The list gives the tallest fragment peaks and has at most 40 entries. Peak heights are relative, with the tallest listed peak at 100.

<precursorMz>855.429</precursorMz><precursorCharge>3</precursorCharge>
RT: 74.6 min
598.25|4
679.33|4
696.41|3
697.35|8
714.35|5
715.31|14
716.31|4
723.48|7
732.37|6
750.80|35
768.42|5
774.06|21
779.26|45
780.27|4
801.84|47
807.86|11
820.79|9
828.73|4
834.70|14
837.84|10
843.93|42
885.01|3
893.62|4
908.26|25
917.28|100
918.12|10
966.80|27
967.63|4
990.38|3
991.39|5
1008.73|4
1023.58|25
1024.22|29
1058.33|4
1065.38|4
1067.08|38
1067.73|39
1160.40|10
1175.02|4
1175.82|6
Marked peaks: 893.62 -> y8, 750.80 -> y14++, 779.26 -> y15++ +G, 917.28 -> y17++ +EM(ox), 966.80 -> y18++ +V, 1023.58 -> y19++ +N, 1067.08 -> y20++ +S, 1160.40 -> y21++ +W, 774.06 -> y21+++, 732.37 -> b7, 1065.38 -> b10 +EM(ox)G, 908.26 -> y17-H2O++, 715.31 -> b7-NH3, 990.38 -> b9-H2O, 991.39 -> b9-NH3, 716.31 -> b7-NH3 iso1
Peptide candidates:
1) GSTWSNVEM(ox)GPPDAILGITEAFKK, probability 0.90
Elemental formula: C114H178N28O37S
Share of listed intensity explained: 57%
Bonds covered: 8 of 23
Measured neutral mass: 2563.265 Da
Cleavage: one end was not made by the enzyme

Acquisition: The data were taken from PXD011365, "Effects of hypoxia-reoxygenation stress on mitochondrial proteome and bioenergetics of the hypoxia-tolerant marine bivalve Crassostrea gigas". The sample material stems from Magallana gigas. The sample: material: gill mitochondria. The digest was prepared with trypsin. The method of fragmentation was CID. Fragments were measured at unit resolution, so match them within 0.5 m/z.